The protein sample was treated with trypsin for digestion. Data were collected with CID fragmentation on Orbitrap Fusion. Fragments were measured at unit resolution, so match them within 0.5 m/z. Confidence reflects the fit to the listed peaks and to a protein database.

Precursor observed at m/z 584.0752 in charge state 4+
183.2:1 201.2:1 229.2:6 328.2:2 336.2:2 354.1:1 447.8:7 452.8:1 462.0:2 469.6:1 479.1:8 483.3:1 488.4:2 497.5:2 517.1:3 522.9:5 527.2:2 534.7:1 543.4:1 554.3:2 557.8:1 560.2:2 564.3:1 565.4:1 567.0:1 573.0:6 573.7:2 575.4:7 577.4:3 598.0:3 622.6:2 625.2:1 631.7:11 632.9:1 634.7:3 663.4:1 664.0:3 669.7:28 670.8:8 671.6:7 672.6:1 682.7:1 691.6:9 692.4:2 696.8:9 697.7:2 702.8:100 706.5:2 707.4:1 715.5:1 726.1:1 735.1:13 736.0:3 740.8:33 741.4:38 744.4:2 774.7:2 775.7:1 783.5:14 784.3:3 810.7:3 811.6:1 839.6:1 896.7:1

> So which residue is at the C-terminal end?
Arginine (R).

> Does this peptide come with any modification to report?
Nope.

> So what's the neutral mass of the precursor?
That works out to 2332.272 Da: (m/z − 1.00728) × 4.

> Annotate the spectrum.
| m/z | ion |
|---|---|
| 702.8 | y19^3 |
| 740.8 | y20^3 |
| 669.7 | y18^3 |
| 735.1 | y20-H2O^3 or y20-NH3^3 |
| 631.7 | y17^3 |
| 497.5 | b9^2 |
| 706.5 | y13^2 |
| 622.6 | y11^2 |

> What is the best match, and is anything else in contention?
- IDVNTLEHAPASELKLNEIAR (prob. 99%)

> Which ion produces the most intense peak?
m/z 702.8, ion y19^3, the last 19 residues (VNTLEHAPASELKLNEIAR), charge 3+.